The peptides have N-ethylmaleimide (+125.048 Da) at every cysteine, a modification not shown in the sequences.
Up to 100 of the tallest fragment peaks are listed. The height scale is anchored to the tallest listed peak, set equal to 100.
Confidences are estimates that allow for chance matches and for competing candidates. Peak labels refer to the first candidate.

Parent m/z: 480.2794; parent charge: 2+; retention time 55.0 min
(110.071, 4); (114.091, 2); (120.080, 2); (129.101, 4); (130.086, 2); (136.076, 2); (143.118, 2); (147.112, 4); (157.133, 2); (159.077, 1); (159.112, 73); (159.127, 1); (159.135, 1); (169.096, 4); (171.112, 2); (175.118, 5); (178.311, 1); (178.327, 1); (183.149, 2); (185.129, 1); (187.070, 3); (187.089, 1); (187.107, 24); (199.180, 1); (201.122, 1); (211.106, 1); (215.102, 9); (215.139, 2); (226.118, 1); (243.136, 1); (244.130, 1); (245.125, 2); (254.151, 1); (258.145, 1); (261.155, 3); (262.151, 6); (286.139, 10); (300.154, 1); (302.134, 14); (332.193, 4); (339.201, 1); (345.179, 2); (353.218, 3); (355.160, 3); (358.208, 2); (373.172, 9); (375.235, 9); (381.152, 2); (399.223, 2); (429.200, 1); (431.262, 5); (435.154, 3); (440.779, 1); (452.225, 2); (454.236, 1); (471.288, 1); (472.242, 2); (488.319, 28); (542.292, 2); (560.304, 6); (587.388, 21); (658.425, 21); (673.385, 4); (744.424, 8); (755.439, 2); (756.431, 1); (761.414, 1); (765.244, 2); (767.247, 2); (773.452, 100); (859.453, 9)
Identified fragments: int AV-CO at 143.118 | int DA-CO at 159.077 | a2+ at 159.112 | b2-H2O+ at 169.096 | int AV at 171.112 | y1+ at 175.118 | int DA at 187.070 | b2+ at 187.107 | int LS at 201.122 | int VD at 215.102 | y2-NH3+ at 245.125 | y2+ at 262.151 | int VDA at 286.139 | b3+ at 302.134 | a4+ at 345.179 | b4-H2O+ at 355.160 | y3-NH3+ at 358.208 | b4+ at 373.172 | y3+ at 375.235 | int DAVL at 399.223 | y4-NH3+ at 471.288 | b5+ at 472.242 | y4+ at 488.319 | y5+ at 587.388 | y6+ at 658.425 | y7-H2O+ at 755.439 | y7-NH3+ at 756.431 | y7+ at 773.452
Putative peptide: SVDAVLLSR
Chance of being right: 99%
Competing matches: n/a
Formula: C41H74N12O14
Monoisotopic mass: 958.5447 Da
Precursor mass error: -0.5 ppm
Matched intensity: 78%
Cleavages seen: 7 of 8
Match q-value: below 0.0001
Observed mass: 958.544 Da
Residues whose order the peaks leave open: S1-V2

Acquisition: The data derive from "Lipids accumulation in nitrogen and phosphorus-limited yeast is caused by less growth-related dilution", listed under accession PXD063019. The study's record names Yarrowia lipolytica and Rhodotorula toruloides. Sample conditions: strain: IFO0880; material: cells; method: label-free data-dependent acquisition, Orbitrap Fusion Lumos. Digested with trypsin. Fragmentation by HCD.